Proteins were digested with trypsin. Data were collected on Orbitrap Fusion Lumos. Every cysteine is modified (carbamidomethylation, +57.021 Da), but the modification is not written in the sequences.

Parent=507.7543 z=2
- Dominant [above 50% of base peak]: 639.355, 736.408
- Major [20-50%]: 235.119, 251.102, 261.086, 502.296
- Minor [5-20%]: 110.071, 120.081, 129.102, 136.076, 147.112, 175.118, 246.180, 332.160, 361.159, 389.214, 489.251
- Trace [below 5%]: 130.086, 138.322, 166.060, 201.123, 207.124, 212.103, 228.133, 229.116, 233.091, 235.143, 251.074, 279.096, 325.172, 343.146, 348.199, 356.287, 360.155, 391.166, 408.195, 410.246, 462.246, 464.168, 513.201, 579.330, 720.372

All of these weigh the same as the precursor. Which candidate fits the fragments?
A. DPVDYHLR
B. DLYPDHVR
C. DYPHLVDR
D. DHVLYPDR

Candidate C. b and y ion matches: 1 for A, 2 for B, 6 for C and 1 for D.

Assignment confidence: 0.98
Interpreted peaks: 110.071 -> Imm-H | 136.076 -> Imm-Y | 175.118 -> y1 | 207.124 -> internal PH-CO | 235.119 -> internal PH | 251.102 -> a2 | 261.086 -> b2-H2O | 279.096 -> b2 | 348.199 -> internal PHL | 389.214 -> y3 | 502.296 -> y4 | 639.355 -> y5 | 736.408 -> y6